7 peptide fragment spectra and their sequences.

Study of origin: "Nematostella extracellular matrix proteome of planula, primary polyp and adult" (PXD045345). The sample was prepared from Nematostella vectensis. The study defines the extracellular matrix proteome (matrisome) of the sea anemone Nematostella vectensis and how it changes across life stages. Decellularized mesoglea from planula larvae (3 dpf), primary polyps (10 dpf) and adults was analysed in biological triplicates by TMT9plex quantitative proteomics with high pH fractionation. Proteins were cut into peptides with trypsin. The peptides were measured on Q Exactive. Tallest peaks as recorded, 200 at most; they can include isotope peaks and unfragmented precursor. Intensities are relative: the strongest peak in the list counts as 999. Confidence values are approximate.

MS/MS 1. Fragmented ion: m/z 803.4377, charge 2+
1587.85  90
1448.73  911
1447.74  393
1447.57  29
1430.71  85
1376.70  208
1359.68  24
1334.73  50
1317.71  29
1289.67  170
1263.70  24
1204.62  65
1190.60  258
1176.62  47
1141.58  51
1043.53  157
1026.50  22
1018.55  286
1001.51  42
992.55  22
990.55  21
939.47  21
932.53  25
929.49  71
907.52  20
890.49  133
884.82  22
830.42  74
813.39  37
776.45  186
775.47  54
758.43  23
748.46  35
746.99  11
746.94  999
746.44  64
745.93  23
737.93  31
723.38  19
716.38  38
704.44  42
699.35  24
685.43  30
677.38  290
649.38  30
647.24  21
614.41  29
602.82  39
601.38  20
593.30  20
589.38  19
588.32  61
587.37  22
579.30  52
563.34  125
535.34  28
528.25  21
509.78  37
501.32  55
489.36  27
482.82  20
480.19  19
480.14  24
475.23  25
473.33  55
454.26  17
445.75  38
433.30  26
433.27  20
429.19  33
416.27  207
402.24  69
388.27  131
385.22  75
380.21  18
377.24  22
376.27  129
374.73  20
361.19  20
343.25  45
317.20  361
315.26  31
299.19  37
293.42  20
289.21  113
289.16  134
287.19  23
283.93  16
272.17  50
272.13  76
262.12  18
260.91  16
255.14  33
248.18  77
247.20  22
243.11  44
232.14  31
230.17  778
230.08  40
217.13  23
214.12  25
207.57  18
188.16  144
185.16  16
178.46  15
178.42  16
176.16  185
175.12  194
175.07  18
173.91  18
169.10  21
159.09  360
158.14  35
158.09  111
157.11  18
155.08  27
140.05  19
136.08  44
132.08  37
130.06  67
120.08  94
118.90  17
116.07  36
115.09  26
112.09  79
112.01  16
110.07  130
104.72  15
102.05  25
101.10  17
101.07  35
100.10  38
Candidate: [+229.1629]-SVFNVNQWIGGR
Posterior probability: 0.99
Next best: none in contention
Modifications: a TMT 6/10/11-plex tag on the N-terminus | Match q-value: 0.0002 | Observed mass: 1604.861 Da | Residues the ladder does not order: none
Annotation:
- Imm-Q, 101.07
- Imm-R-NH3, 112.09
- Imm-F, 120.08
- y1-H2O, 157.11
- y1-NH3, 158.09
- Imm-W, 159.09
- y1, 175.12
- int(NV), 214.12
- intact tag, 230.17
- y2, 232.14
- int(NQ), 243.11
- int(FN), 262.12
- y3-NH3, 272.13
- y3, 289.16
- a1, 289.21
- b1, 317.20
- int(VFN), 361.19
- y4-NH3, 385.22
- a2, 388.27
- y4, 402.24
- b2, 416.27
- int(NQW), 429.19
- int(FNVN), 475.23
- int(VNQW), 528.25
- a3, 535.34
- b3, 563.34
- y5, 588.32
- a4, 649.38
- b4, 677.38
- y6-NH3, 699.35
- y6, 716.38
- a5, 748.46
- b5, 776.45
- y7-NH3, 813.39
- y7, 830.42
- b6, 890.49
- y8, 929.49
- a7, 990.55
- b7-NH3, 1001.51
- b7, 1018.55
- y9-NH3, 1026.50
- y9, 1043.53
- a8, 1176.62
- y10, 1190.60
- b8, 1204.62
- y11, 1289.67
- b9, 1317.71

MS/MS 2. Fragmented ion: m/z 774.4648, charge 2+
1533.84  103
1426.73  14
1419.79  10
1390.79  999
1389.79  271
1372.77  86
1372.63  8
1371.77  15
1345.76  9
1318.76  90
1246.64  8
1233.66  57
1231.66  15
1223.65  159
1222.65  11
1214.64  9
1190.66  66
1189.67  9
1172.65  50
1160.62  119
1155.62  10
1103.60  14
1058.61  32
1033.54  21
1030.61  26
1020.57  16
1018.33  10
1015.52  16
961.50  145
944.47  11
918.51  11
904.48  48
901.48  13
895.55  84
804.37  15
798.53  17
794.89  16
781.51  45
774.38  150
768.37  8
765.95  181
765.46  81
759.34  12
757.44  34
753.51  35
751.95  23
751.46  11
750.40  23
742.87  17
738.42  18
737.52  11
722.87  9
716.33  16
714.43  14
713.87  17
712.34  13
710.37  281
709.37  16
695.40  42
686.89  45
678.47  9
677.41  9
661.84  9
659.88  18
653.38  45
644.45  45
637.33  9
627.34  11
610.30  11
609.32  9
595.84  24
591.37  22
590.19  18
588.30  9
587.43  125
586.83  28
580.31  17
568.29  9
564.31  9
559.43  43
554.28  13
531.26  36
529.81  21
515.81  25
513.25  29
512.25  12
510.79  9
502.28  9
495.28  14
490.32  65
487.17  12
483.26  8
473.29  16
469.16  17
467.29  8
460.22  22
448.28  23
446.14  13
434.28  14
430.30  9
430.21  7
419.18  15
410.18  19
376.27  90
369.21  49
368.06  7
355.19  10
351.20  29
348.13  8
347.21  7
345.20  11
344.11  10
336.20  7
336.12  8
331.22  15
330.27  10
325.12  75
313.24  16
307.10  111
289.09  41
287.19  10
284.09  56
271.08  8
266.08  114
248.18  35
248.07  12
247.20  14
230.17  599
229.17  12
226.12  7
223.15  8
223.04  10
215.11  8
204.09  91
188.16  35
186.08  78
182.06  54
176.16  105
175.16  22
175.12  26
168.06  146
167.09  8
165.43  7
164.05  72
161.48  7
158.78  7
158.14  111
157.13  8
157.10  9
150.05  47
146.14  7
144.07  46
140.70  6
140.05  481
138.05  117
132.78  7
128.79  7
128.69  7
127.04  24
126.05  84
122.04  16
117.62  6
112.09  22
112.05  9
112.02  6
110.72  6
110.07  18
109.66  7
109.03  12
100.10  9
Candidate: [+229.1629]-K[+229.1629]GHNYNK[+229.1629]
Posterior probability: 0.98
Next best: none in contention
Modifications: a TMT 6/10/11-plex tag on the N-terminus, a TMT 6/10/11-plex tag on K1 and a TMT 6/10/11-plex tag on K7 | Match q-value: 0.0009 | Observed mass: 1546.915 Da | Residues the ladder does not order: none
Annotation:
- Imm-H, 110.07
- intact tag, 230.17
- y1, 376.27
- b4++, 448.28
- y2-NH3, 473.29
- y2, 490.32
- b5++, 529.81
- a1, 559.43
- b6++, 586.83
- b1, 587.43
- b2, 644.45
- y3, 653.38
- y4-NH3, 750.40
- a3, 753.51
- precursor-H2O++, 765.46
- precursor-NH3++, 765.95
- b3, 781.51
- b4, 895.55
- y5, 904.48
- y6-NH3, 944.47
- y6, 961.50
- a5, 1030.61
- b5, 1058.61
- b6-NH3, 1155.62
- b6, 1172.65

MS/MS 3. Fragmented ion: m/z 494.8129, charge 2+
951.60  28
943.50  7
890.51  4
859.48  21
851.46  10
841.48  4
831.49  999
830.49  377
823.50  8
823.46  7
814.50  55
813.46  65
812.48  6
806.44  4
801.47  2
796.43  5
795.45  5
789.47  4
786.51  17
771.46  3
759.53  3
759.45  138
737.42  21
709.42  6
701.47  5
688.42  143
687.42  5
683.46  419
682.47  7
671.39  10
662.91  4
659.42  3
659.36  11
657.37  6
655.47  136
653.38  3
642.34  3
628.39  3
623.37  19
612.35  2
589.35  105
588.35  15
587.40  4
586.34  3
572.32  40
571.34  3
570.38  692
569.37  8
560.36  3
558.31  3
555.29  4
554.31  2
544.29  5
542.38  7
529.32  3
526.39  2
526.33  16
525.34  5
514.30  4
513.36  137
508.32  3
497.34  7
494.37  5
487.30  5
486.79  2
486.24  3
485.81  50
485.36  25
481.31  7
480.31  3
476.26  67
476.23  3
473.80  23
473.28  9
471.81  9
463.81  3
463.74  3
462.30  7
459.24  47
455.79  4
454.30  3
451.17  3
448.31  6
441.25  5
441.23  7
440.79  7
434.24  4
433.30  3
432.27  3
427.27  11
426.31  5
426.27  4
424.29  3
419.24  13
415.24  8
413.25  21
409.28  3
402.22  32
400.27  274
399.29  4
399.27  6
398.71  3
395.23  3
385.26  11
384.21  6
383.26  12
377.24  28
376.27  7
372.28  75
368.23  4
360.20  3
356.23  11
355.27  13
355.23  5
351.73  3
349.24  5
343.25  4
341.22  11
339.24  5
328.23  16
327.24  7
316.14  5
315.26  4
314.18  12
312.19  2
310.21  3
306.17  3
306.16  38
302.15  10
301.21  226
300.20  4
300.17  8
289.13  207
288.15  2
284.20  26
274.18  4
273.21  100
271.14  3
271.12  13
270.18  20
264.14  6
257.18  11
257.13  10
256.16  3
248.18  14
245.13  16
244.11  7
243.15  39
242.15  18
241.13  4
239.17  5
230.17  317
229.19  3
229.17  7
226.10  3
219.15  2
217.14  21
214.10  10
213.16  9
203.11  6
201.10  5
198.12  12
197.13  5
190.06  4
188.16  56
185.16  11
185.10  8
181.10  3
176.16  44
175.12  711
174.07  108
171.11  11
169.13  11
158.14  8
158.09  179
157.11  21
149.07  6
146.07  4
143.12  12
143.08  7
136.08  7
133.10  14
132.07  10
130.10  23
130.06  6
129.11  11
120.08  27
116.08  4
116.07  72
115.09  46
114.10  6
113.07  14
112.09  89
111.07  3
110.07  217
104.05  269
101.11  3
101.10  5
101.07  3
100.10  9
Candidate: [+229.1629]-AVIGLMR
Posterior probability: 0.99
Next best: none in contention
Modifications: a TMT 6/10/11-plex tag on the N-terminus | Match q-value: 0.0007 | Observed mass: 987.611 Da | Residues the ladder does not order: none
Annotation:
- Imm-M, 104.05
- Imm-R-NH3, 112.09
- Imm-R, 129.11
- int(IG-CO), 143.12
- y1-H2O, 157.11
- y1-NH3, 158.09
- int(IG), 171.11
- y1, 175.12
- int(VI-CO), 185.16
- int(VI), 213.16
- int(LM-CO), 217.14
- intact tag, 230.17
- int(LM), 245.13
- int(VIG), 270.18
- a1, 273.21
- int(IGL), 284.20
- y2-H2O, 288.15
- y2-NH3, 289.13
- b1, 301.21
- int(GLM), 302.15
- y2, 306.16
- a2, 372.28
- int(VIGL), 383.26
- b2, 400.27
- y3-NH3, 402.22
- int(IGLM), 415.24
- y3, 419.24
- y4-NH3, 459.24
- y4, 476.26
- a3, 485.36
- precursor-H2O++, 485.81
- b3, 513.36
- a4, 542.38
- b4, 570.38
- y5-NH3, 572.32
- y5, 589.35
- a5, 655.47
- y6-NH3, 671.39
- b5, 683.46
- y6, 688.42
- a6, 786.51
- b6, 814.50

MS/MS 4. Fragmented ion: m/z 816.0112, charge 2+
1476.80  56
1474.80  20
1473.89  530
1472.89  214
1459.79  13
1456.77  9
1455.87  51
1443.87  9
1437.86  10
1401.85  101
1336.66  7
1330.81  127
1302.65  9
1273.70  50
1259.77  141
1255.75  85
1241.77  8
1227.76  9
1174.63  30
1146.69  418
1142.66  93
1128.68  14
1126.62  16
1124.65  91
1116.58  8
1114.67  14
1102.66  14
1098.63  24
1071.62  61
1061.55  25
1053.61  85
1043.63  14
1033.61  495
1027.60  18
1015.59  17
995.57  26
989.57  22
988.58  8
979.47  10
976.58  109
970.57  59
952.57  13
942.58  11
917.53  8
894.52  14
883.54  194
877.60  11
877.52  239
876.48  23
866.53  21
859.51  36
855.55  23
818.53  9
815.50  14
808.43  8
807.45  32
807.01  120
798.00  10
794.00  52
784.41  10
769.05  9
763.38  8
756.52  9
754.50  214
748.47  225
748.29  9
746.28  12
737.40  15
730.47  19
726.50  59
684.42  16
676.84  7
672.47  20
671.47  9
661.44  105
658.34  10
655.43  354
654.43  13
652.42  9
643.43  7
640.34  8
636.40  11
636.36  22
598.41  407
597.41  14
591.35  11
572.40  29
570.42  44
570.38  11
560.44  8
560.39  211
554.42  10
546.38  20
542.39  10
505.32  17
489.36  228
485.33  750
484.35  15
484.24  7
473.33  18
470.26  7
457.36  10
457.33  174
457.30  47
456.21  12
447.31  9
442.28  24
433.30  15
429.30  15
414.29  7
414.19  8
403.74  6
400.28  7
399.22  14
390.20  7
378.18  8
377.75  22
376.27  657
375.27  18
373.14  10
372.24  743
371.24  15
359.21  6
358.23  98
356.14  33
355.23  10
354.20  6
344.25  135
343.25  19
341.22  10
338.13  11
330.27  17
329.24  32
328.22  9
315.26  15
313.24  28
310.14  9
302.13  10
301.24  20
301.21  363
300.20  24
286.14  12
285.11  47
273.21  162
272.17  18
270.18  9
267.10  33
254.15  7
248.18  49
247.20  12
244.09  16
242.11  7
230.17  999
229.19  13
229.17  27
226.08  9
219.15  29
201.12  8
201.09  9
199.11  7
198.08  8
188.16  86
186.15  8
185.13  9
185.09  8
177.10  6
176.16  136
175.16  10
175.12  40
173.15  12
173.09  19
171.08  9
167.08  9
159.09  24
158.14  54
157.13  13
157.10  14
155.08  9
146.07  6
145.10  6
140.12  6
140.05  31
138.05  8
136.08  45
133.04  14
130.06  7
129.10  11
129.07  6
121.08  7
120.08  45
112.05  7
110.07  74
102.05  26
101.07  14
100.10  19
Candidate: [+229.1629]-AAILGVESTALK[+229.1629]
Posterior probability: 0.99
Next best: none in contention
Modifications: a TMT 6/10/11-plex tag on the N-terminus and a TMT 6/10/11-plex tag on K12 | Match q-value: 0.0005 | Observed mass: 1630.008 Da | Residues the ladder does not order: none
Annotation:
- Imm-E, 102.05
- int(GV-CO), 129.10
- int(TA-CO), 145.10
- int(TA-H2O), 155.08
- int(GV), 157.10
- int(AI-CO), 157.13
- int(TA), 173.09
- int(AI), 185.13
- intact tag, 230.17
- int(LGV), 270.18
- a1, 273.21
- int(GVE), 286.14
- b1, 301.21
- a2, 344.25
- int(AILG), 355.23
- b2, 372.24
- y1, 376.27
- int(LGVE), 399.22
- a3, 457.33
- b3, 485.33
- y2, 489.36
- y3-H2O, 542.39
- y3, 560.39
- a4, 570.42
- b4, 598.41
- y4-H2O, 643.43
- b5, 655.43
- y4, 661.44
- a6, 726.50
- y5-H2O, 730.47
- y5, 748.47
- b6, 754.50
- precursor-H2O++, 807.01
- a7, 855.55
- y6-H2O, 859.51
- y6, 877.52
- b7, 883.54
- a8, 942.58
- b8-H2O, 952.57
- b8, 970.57
- y7, 976.58
- y8-H2O, 1015.59
- y8, 1033.61
- a9, 1043.63
- b9-H2O, 1053.61
- b9, 1071.62
- a10, 1114.67
- b10-H2O, 1124.65
- y9-H2O, 1128.68
- b10, 1142.66
- y9, 1146.69
- y10-H2O, 1241.77
- y10, 1259.77
- y11, 1330.81

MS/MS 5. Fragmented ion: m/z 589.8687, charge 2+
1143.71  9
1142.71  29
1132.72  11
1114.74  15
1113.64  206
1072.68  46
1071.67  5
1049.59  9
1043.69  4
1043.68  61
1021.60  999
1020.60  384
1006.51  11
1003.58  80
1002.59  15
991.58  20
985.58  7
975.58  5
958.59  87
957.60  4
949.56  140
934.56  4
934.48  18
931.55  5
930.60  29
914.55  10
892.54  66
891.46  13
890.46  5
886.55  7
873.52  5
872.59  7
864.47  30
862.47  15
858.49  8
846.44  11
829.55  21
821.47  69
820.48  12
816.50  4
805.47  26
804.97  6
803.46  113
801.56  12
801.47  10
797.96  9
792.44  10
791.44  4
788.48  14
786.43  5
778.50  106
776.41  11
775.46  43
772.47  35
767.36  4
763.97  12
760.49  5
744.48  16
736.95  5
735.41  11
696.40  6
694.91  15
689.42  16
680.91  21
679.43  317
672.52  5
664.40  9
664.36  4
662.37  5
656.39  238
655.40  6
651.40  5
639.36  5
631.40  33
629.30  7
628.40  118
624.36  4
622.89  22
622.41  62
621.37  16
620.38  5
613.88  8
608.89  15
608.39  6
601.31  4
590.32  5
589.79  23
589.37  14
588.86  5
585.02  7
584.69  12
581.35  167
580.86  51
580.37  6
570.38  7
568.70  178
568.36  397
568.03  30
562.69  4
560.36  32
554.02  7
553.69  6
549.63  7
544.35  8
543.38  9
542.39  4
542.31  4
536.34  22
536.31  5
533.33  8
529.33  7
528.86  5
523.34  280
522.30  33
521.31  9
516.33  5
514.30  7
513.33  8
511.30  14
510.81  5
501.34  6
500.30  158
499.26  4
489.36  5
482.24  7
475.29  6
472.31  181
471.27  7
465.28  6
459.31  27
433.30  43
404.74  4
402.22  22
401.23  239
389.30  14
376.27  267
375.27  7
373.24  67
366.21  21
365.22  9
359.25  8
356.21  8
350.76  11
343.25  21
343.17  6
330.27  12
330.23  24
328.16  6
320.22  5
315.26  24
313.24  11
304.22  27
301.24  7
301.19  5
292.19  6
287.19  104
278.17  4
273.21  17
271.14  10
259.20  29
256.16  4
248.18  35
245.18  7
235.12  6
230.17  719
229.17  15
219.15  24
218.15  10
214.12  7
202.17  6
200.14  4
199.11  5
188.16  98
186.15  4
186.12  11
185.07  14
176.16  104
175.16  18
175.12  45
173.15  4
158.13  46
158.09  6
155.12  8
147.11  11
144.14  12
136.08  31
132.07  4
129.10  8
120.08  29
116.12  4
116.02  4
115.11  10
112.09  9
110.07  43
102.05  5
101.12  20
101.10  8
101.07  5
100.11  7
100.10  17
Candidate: [+229.1629]-GNVGVFK[+229.1629]
Posterior probability: 0.99
Next best: none in contention
Modifications: a TMT 6/10/11-plex tag on the N-terminus and a TMT 6/10/11-plex tag on K7 | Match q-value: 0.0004 | Observed mass: 1177.723 Da | Residues the ladder does not order: none
Annotation:
- Imm-F, 120.08
- intact tag, 230.17
- int(VGV), 256.16
- a1, 259.20
- int(NVG), 271.14
- b1, 287.19
- y1-NH3, 359.25
- a2, 373.24
- y1, 376.27
- b2, 401.23
- a3, 472.31
- b3, 500.30
- y2, 523.34
- precursor-H2O++, 580.86
- precursor-NH3++, 581.35
- y3, 622.41
- a5, 628.40
- b5-NH3, 639.36
- b5, 656.39
- y4, 679.43
- a6, 775.46
- y5, 778.50
- b6-NH3, 786.43
- b6, 803.46
- y6, 892.54

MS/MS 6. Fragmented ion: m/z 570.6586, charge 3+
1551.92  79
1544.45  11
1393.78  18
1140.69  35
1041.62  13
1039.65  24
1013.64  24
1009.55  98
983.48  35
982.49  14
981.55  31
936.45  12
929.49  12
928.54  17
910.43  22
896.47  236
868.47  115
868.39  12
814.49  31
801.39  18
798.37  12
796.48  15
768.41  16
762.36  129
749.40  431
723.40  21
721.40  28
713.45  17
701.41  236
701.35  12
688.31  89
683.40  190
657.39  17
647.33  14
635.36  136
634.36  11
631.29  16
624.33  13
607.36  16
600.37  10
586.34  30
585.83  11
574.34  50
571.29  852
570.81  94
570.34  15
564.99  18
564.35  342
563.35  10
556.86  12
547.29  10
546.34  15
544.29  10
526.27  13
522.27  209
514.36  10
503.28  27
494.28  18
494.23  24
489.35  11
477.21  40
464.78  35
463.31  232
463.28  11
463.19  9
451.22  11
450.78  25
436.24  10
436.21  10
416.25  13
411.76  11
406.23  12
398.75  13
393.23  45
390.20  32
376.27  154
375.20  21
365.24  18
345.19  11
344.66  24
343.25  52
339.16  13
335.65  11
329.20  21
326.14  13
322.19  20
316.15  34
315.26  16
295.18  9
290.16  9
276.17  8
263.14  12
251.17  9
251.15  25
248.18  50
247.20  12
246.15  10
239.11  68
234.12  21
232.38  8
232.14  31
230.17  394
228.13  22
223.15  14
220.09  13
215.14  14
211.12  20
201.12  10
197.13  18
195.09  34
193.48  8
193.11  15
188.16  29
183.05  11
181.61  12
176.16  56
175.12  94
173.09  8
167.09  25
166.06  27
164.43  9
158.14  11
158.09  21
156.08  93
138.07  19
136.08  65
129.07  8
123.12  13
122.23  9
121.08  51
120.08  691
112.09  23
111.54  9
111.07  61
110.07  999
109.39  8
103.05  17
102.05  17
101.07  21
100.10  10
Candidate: [+229.1629]-YEINFLHTSK[+229.1629]
Posterior probability: 0.99
Next best: none in contention
Modifications: a TMT 6/10/11-plex tag on the N-terminus and a TMT 6/10/11-plex tag on K10 | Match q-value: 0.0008 | Observed mass: 1708.954 Da | Residues the ladder does not order: none
Annotation:
- Imm-E, 102.05
- Imm-H, 110.07
- Imm-H isotope, 111.07
- Imm-F, 120.08
- Imm-F isotope, 121.08
- Imm-Y, 136.08
- int(HT-CO), 211.12
- y2-H2O++, 223.15
- int(IN), 228.13
- intact tag, 230.17
- int(HT), 239.11
- int(LH), 251.15
- int(HTS), 326.14
- a1, 365.24
- int(INF), 375.20
- y1, 376.27
- b1, 393.23
- y5-H2O++, 398.75
- y2, 463.31
- a2, 494.28
- b2, 522.27
- y3-H2O, 546.34
- y3, 564.35
- precursor-NH3+++, 564.99
- y8-NH3++, 586.34
- a3, 607.36
- b8++, 624.33
- b3, 635.36
- y4-H2O, 683.40
- y4, 701.41
- a4, 721.40
- b4, 749.40
- y5-H2O, 796.48
- y5, 814.49
- a5, 868.47
- b5, 896.47
- a6, 981.55
- b6, 1009.55

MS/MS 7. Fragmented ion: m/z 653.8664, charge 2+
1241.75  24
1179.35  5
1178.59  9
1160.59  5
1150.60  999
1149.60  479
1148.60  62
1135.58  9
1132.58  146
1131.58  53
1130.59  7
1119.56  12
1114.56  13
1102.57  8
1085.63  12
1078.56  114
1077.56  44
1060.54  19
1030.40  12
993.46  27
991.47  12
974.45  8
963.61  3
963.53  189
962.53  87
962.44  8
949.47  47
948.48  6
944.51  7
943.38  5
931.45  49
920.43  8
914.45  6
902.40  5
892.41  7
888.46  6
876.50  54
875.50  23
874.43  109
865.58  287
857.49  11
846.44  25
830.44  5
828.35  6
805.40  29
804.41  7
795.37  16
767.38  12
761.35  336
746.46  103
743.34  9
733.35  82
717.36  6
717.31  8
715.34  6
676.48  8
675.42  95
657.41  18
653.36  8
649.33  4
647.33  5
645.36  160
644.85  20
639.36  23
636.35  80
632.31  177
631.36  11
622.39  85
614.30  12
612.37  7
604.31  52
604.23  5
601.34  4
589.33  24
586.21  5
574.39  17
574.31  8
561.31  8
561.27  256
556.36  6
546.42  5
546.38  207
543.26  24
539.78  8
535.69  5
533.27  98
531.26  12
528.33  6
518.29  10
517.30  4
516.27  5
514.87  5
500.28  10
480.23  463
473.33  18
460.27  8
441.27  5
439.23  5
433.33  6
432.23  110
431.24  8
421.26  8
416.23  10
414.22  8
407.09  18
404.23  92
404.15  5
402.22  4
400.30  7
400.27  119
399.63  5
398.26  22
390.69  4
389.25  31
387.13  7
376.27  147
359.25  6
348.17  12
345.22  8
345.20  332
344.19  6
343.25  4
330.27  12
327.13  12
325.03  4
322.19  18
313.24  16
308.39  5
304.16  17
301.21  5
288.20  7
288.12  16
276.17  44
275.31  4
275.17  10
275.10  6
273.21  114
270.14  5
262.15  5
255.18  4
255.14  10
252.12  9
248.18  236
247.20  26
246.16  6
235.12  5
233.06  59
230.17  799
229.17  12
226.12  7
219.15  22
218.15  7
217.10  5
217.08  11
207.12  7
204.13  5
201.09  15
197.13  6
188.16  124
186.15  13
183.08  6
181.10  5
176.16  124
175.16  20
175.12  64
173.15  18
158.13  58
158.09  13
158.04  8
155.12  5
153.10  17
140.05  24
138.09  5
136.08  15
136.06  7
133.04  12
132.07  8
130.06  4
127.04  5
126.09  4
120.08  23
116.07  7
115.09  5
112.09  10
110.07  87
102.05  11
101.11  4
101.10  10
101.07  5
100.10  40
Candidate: [+229.1629]-DSEAELGK[+229.1629]
Posterior probability: 0.99
Next best: none in contention
Modifications: a TMT 6/10/11-plex tag on the N-terminus and a TMT 6/10/11-plex tag on K8 | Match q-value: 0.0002 | Observed mass: 1305.718 Da | Residues the ladder does not order: none
Annotation:
- Imm-E, 102.05
- intact tag, 230.17
- int(SEA), 288.12
- b1, 345.20
- y1-NH3, 359.25
- y1, 376.27
- a2, 404.23
- b2-H2O, 414.22
- b2, 432.23
- a3, 533.27
- b3-H2O, 543.26
- y3, 546.38
- b3, 561.27
- a4, 604.31
- b4-H2O, 614.30
- b4, 632.31
- precursor-H2O++, 644.85
- y4-H2O, 657.41
- y4, 675.42
- a5, 733.35
- b5-H2O, 743.34
- y5, 746.46
- b5, 761.35
- a6, 846.44
- y6-H2O, 857.49
- b6, 874.43
- y6, 875.50
- b7, 931.45
- y7-H2O, 944.51
- y7, 962.53